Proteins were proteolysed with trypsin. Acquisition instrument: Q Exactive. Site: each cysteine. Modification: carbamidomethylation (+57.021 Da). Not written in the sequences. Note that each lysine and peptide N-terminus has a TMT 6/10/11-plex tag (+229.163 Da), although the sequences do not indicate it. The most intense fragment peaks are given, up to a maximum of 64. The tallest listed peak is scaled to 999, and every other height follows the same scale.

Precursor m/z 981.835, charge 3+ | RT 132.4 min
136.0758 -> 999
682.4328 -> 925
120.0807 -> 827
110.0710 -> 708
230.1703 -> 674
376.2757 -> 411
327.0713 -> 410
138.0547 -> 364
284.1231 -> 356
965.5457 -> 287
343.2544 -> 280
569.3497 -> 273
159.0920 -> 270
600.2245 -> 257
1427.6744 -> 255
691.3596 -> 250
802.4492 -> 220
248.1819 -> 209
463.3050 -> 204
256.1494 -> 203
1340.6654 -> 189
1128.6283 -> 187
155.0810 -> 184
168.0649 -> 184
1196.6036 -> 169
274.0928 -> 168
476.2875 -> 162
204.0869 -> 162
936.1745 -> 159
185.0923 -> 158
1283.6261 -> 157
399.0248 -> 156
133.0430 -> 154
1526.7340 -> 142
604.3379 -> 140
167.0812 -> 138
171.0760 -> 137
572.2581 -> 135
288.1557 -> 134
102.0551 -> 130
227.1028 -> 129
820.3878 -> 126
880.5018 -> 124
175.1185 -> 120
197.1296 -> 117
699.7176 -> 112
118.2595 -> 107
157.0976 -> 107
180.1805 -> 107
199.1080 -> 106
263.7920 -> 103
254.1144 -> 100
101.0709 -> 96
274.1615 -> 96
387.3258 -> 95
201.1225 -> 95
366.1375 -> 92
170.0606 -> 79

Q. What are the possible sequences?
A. LPEIPGEYSTTVSGSGCVYLQTSLR
Estimated probability: 99%

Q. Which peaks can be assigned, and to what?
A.
  175.1185 y1
  476.2875 y4
  604.3379 y5
  880.5018 y7
  1196.6036 y10
  1283.6261 y11
  1340.6654 y12
  1427.6744 y13
  1526.7340 y14
  343.2544 b1
  569.3497 b3
  682.4328 b4
  965.5457 b7
  1128.6283 b8
  284.1231 internal PGE
  288.1557 internal TVS
  101.0709 imm. Q
  102.0551 imm. E
  133.0430 imm. C(cam)
  136.0758 imm. Y
  230.1703 whole tag

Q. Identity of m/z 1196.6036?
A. You are looking at y10 at m/z 1196.6036, which corresponds to the last 10 residues (GCVYLQTSLR), charge 1+.

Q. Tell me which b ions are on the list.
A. b1, b3, b4, b7 and b8.

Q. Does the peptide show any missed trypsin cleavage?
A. The peptide contains none.